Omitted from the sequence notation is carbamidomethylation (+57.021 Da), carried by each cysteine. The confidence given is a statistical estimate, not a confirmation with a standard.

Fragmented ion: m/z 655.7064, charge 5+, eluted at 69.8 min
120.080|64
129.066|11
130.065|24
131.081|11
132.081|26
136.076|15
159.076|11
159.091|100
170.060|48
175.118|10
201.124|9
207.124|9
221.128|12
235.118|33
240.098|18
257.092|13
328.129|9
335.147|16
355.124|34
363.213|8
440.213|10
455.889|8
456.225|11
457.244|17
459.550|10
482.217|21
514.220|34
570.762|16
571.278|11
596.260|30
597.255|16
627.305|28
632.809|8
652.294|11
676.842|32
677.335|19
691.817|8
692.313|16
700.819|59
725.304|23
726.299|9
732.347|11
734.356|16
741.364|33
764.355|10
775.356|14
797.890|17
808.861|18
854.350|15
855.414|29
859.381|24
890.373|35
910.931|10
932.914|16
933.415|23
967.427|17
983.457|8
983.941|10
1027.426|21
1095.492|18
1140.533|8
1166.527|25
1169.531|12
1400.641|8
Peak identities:
159.091 → Imm-W
120.080 → Imm-F
700.819 → y11++
235.118 → internal-PH
596.260 → y4
1166.527 → y9
859.381 → y14++
933.415 → y15++ 13C
725.304 → y5
482.217 → y3
808.861 → y13++
1095.492 → y8
967.427 → y7
335.147 → y2
932.914 → y15++
692.313 → y11-NH3++
854.350 → y6
1169.531 → y19++
131.081 → internal-SA-CO
159.076 → internal-SA
652.294 → y10++
175.118 → y1
207.124 → internal-PH-CO
363.213 → internal-PHK
691.817 → y11-H2O++
1400.641 → y11
Interpretation: WSAETPHKPQFTFTSEPHAQLEENFCR
Conf.: high
Mods: only the fixed ones | Formula: C146H208N40O45S | Precursor error: +0.6 ppm | Intensity explained: 48% | Cleavages seen: 15 of 26 | Protein match: Hepatocyte growth factor-like protein (MST1, P26927) | Protein's organism: Homo sapiens | Order taken from the database: W1-K8, P9-T12, S15-E16

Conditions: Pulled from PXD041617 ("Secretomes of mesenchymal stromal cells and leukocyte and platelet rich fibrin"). Species: Homo sapiens. The study compares the secreted proteome of human bone marrow mesenchymal stromal cells with that of leukocyte- and platelet-rich fibrin, an established growth-factor therapy, in the context of wound healing and regeneration. Conditioned media from three donors per group were analysed by label-free quantitative proteomics, with an additional pooled sample per group. Experimental condition: material: L-PRF conditioned medium; extract: conditioned medium, 3 kDa ultrafiltration. The digestion used trypsin. Instrument: LTQ Orbitrap Elite, HCD.